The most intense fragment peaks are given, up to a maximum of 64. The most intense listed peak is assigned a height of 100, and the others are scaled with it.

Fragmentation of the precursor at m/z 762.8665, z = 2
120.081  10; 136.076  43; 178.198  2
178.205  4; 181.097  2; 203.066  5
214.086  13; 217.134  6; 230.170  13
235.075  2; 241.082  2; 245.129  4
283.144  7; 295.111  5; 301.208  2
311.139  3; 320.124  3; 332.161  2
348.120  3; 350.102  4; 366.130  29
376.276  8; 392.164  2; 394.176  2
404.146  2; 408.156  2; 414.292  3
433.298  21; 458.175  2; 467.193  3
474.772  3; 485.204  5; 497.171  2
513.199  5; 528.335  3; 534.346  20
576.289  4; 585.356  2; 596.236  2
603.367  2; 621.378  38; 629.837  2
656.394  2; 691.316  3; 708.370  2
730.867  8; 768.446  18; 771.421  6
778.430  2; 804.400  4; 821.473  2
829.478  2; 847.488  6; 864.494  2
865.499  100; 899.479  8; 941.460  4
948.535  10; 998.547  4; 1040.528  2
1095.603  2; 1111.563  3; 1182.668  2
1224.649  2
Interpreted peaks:
mz,ion
376.276,y1 +K[+229.1629]
433.298,y2 +G
534.346,y3 +T
621.378,y4 +S
768.446,y5 +F
865.499,y6 +P
203.066,b2 +SD
366.130,b3 +Y
513.199,b4 +F
603.367,y4-H2O
847.488,y6-H2O
948.535,y7-CH4SO
1095.603,y8-CH4SO
348.120,b3-H2O
596.236,b5-CH4SO
485.204,a4
730.867,prec-CH4SO++
217.134,internal PF-CO
245.129,internal PF
283.144,internal YF-CO
295.111,internal FM[+15.9949]
311.139,internal YF
332.161,internal PFS
392.164,internal FM[+15.9949]P
458.175,internal YFM[+15.9949]
120.081,imm. F
136.076,imm. Y
230.170,whole tag
Best candidate: SDYFM[+15.9949]PFSTGK[+229.1629] [99%]
Modified residues: oxidation on M5 and a TMT 6/10/11-plex tag on K11
Theoretical neutral mass: 1523.7169 Da
Precursor mass error: +1.0 ppm
Share of listed intensity explained: 78%
Cleavages seen: 9 of 10
Neutral mass: 1523.718 Da
Order taken from the database: S1-D2

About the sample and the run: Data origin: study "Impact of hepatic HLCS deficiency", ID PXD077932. The analysed material came from Mus musculus. Conditions of this sample: run type: fraction series; material: liver; genotype: Hlcs floxed; time: 24 h fasted; tmt mix: eGFP-injected control and iCre-injected Hlcs liver knockout; fraction: 1. Proteins were proteolysed with trypsin. Instrument: Orbitrap Fusion Lumos; fragmentation: HCD.